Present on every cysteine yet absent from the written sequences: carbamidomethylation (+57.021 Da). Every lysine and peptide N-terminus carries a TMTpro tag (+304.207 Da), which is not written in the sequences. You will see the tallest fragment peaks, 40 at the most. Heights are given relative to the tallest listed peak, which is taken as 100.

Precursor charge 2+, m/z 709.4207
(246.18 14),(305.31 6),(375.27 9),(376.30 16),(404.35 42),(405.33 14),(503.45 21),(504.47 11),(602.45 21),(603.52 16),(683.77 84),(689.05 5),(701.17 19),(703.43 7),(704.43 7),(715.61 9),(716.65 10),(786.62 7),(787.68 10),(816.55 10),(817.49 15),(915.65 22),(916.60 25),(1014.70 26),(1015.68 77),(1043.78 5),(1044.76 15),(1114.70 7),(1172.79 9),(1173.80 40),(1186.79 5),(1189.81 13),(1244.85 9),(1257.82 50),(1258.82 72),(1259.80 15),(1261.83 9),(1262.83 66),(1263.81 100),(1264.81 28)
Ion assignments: 404.35 -> b1, 1014.70 -> y9, 915.65 -> y8, 602.45 -> b3, 503.45 -> b2, 376.30 -> a1, 246.18 -> y2, 405.33 -> b1 isotope, 816.55 -> y7, 1172.79 -> b8, 715.61 -> b4, 375.27 -> y3, 703.43 -> y6, 786.62 -> b5, 1043.78 -> b7
Best match: VVVLAQEEAR (99%)
Chemical formula: C56[13C]7H109N15[15N]2O19; Calculated monoisotopic mass: 1416.8261 Da; Error: +0.5 ppm; Cleavages seen: 7 of 9; Residues the ladder does not order: Q6-E7, A9-R10

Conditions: Sampled organism(s): Streptomyces venezuelae. Sample details: strain: NRRL B-65442; material: mycelium from agar colonies; time: 5 days; mixed channels: wild type and mtrA deletion, each on MYM agar and R2YE agar; genome: NZ_CP018074.1. Digested with trypsin. Instrument: Orbitrap Eclipse; fragmentation: CID. MS2 resolution: low (0.5 m/z tolerance).